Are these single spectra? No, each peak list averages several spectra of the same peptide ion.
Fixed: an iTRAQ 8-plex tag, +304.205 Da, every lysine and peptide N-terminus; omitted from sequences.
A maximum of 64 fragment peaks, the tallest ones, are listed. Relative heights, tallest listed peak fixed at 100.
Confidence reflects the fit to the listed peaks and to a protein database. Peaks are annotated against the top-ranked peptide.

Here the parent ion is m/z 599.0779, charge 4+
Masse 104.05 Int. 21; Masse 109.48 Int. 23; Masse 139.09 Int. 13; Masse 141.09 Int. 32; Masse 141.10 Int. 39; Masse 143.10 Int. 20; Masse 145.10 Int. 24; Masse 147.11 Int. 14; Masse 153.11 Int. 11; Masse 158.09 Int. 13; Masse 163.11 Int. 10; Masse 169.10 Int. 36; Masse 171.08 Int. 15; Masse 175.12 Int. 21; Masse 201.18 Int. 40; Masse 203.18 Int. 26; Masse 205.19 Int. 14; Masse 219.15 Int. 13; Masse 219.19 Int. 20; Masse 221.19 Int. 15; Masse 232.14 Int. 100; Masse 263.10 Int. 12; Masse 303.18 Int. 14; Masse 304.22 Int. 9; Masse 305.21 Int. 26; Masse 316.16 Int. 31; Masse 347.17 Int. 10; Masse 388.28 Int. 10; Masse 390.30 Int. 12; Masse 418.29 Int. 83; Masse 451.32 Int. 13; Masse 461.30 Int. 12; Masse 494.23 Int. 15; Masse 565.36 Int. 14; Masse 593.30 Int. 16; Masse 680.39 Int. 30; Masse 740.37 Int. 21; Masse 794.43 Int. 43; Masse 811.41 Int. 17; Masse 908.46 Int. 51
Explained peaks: y2 (232.14) | b1 (418.29) | y8 (908.46) | b4 (794.43) | PA-CO internal (141.10) | PA internal (169.10) | PAF internal (316.16) | b3 (680.39) | cleaved tag (305.21) | y6 (740.37) | y1 (175.12) | imm. M (104.05) | y7 (811.41) | y5 (593.30) | y4 (494.23) | b2 (565.36) | y1-NH3 (158.09) | a1 (390.30) | FD internal (263.10) | y3 (347.17)
Peptide matches:
- IFDNMQKPAFVFDGR 0.99
Mods: only the fixed ones
Molecular formula: C96[13C]14H169N27[15N]2O28S
Cleavages seen: 12 of 14

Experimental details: Sample: Arabidopsis thaliana. Frag. method: HCD.